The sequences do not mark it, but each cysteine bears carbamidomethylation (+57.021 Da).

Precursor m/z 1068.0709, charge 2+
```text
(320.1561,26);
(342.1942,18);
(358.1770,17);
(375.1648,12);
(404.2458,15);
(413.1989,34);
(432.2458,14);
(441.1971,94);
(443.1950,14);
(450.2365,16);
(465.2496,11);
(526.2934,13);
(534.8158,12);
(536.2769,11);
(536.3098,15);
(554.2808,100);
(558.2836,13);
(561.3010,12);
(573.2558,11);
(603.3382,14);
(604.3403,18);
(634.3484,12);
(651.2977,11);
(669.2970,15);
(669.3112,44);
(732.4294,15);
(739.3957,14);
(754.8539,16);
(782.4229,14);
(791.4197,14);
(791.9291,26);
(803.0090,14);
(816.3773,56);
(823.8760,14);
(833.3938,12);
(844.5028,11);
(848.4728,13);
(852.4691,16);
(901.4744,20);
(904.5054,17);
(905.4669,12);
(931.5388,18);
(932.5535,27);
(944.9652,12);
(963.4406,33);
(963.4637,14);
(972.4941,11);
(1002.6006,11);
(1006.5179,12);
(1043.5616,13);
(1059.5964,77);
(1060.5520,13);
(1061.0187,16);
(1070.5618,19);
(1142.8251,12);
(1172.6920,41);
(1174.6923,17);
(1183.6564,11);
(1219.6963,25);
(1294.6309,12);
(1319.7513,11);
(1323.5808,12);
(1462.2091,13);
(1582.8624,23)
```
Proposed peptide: [Glu->pyro-Glu]-ESEIIDFFLGASLKDEVLK (0.75); else something else (0.25)
Peak labels:
```text
(320.1561,26) "unassigned";
(342.1942,18) "unassigned";
(358.1770,17) "unassigned";
(375.1648,12) "unassigned";
(404.2458,15) "unassigned";
(413.1989,34) "a4";
(432.2458,14) "unassigned";
(441.1971,94) "b4";
(443.1950,14) "unassigned";
(450.2365,16) "unassigned";
(465.2496,11) "internal FFLG";
(526.2934,13) "unassigned";
(534.8158,12) "unassigned";
(536.2769,11) "b5-H2O";
(536.3098,15) "unassigned";
(554.2808,100) "b5";
(558.2836,13) "unassigned";
(561.3010,12) "unassigned";
(573.2558,11) "unassigned";
(603.3382,14) "y5";
(604.3403,18) "unassigned";
(634.3484,12) "unassigned";
(651.2977,11) "b6-H2O";
(669.2970,15) "unassigned";
(669.3112,44) "b6";
(732.4294,15) "unassigned";
(739.3957,14) "unassigned";
(754.8539,16) "unassigned";
(782.4229,14) "y14-H2O²⁺";
(791.4197,14) "y14²⁺";
(791.9291,26) "unassigned";
(803.0090,14) "unassigned";
(816.3773,56) "b7";
(823.8760,14) "unassigned";
(833.3938,12) "unassigned";
(844.5028,11) "y7";
(848.4728,13) "unassigned";
(852.4691,16) "unassigned";
(901.4744,20) "unassigned";
(904.5054,17) "y16²⁺";
(905.4669,12) "unassigned";
(931.5388,18) "y8";
(932.5535,27) "unassigned";
(944.9652,12) "unassigned";
(963.4406,33) "b8";
(963.4637,14) "unassigned";
(972.4941,11) "unassigned";
(1002.6006,11) "y9";
(1006.5179,12) "unassigned";
(1043.5616,13) "unassigned";
(1059.5964,77) "y10";
(1060.5520,13) "unassigned";
(1061.0187,16) "unassigned";
(1070.5618,19) "unassigned";
(1142.8251,12) "unassigned";
(1172.6920,41) "y11";
(1174.6923,17) "unassigned";
(1183.6564,11) "unassigned";
(1219.6963,25) "unassigned";
(1294.6309,12) "unassigned";
(1319.7513,11) "y12";
(1323.5808,12) "unassigned";
(1462.2091,13) "unassigned";
(1582.8624,23) "unassigned"
```

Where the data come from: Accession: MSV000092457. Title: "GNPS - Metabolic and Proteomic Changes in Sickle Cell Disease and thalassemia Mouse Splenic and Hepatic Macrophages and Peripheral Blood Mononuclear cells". The sample under study is from Mus musculus. Enzyme: trypsin. Recorded on timsTOF Pro 2.